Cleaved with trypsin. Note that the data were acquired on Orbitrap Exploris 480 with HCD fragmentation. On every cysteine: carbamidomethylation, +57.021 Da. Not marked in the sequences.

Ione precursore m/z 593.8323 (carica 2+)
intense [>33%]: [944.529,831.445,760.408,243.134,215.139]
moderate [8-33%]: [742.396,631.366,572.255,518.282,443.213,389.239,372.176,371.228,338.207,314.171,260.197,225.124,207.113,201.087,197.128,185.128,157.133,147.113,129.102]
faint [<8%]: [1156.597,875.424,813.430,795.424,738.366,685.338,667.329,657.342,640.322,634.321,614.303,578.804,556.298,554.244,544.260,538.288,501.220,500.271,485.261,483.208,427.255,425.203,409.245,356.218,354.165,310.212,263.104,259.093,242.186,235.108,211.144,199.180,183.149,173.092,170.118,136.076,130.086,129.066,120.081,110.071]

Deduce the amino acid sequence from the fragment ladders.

Precursor m/z = 593.8323, charge = 2+, neutral mass = 1185.650 Da.

y ions, from the C-terminus, starting at water plus a proton (19.018):
y1 147.113: +128.095 = K
y2 260.197: +113.084 = L/I
y3 389.239: +129.042 = E
y4 518.282: +129.043 = E
y5 631.366: +113.084 = L/I
y6 760.408: +129.042 = E
y7 831.445: +71.037 = A
y8 944.529: +113.084 = L/I
Between the last y ion and the whole peptide (MH+): 242.13 = a gap (could be E + L/I, or K + N, in either order)

b ladder (N-terminus first), start = proton (1.007):
b2 243.134: +242.127 = a gap (could be E + L/I, or K + N, in either order)
b3 356.218: +113.084 = L/I
b4 427.255: +71.037 = A
b5 556.298: +129.043 = E

Putting the steps together: [242.127]LAELEELK. This is not a full sequence. L stands for leucine or isoleucine, which have the same mass.

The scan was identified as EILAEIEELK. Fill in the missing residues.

242.127 Da is EI, whose residues add up to 242.127.
Peptide mass: 1185.649 Da (calculated).

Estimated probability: 99%
Peaks accounted for:
y(1)-H2O 129.102
y(1)-NH3 130.086
y(1) 147.113
int(LA-CO) 157.133
int(AE-CO) 173.092
int(LA) 185.128
int(AE) 201.087
a(2) 215.139
b(2)-H2O 225.124
y(2)-H2O 242.186
b(2) 243.134
int(EE) 259.093
y(2) 260.197
int(LAE) 314.171
b(3)-H2O 338.207
int(EIE-H2O) 354.165
b(3) 356.218
y(3)-H2O 371.228
int(EIE) 372.176
y(3) 389.239
b(4)-H2O 409.245
b(4) 427.255
int(AEIE) 443.213
int(IEEL) 485.261
y(4)-H2O 500.271
int(EIEE) 501.220
y(4) 518.282
b(5)-H2O 538.288
b(5) 556.298
y(5) 631.366
y(6)-H2O 742.396
y(6) 760.408
y(7)-H2O 813.430
y(7) 831.445
y(8) 944.529